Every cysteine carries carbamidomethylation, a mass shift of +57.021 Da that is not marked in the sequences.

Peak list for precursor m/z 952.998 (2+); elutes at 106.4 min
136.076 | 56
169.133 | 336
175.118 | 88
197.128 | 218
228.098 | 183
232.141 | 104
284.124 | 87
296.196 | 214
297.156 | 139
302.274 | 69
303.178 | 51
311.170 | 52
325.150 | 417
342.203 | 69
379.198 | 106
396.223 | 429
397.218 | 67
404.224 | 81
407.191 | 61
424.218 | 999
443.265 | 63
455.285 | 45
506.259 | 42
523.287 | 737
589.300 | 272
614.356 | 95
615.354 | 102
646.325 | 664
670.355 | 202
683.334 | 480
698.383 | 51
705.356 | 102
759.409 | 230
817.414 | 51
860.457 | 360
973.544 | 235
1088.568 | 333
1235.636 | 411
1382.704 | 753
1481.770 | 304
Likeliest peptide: [Acetyl]-ANPVVFFDITIGGQTAGR
Posterior probability: 99%
Other contenders: -
Modified residues: acetylation on the N-terminus; Calculated mass: 1903.9792 Da; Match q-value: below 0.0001; From protein: Peptidyl-prolyl cis-trans isomerase (Esi_0014_0052, D8LET8); Protein's organism: Ectocarpus siliculosus; Neutral mass: 1903.981 Da; Residues the ladder does not order: A1-N2, G13-Q14
Peak labels:
136.076 | 56 [unassigned]
169.133 | 336 [internal PV-28]
175.118 | 88 [y1]
197.128 | 218 [internal PV]
228.098 | 183 [b2]
232.141 | 104 [y2]
284.124 | 87 [unassigned]
296.196 | 214 [internal PVV]
297.156 | 139 [a3]
302.274 | 69 [unassigned]
303.178 | 51 [y3]
311.170 | 52 [internal NPV]
325.150 | 417 [b3]
342.203 | 69 [unassigned]
379.198 | 106 [unassigned]
396.223 | 429 [a4]
397.218 | 67 [unassigned]
404.224 | 81 [y4]
407.191 | 61 [b4-17]
424.218 | 999 [b4]
443.265 | 63 [internal PVVF]
455.285 | 45 [unassigned]
506.259 | 42 [b5-17]
523.287 | 737 [b5]
589.300 | 272 [y6]
614.356 | 95 [unassigned]
615.354 | 102 [unassigned]
646.325 | 664 [y7]
670.355 | 202 [b6]
683.334 | 480 [unassigned]
698.383 | 51 [unassigned]
705.356 | 102 [internal PVVFFD]
759.409 | 230 [y8]
817.414 | 51 [unassigned]
860.457 | 360 [y9]
973.544 | 235 [y10]
1088.568 | 333 [y11]
1235.636 | 411 [y12]
1382.704 | 753 [y13]
1481.770 | 304 [y14]

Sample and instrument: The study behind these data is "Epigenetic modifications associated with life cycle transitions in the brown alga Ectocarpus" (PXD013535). Organism of origin: Ectocarpus siliculosus. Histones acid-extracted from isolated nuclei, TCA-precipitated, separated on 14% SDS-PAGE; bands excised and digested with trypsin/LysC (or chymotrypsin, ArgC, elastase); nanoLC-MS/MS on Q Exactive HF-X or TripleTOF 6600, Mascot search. Conditions of this sample: strain: Ec32; material: histones from isolated nuclei; extract: acid-extracted histones, SDS-PAGE gel band, protease digest. The peptides come from proteins digested with trypsin. The fragmentation method was HCD, and the measurements were made on Q Exactive HF-X.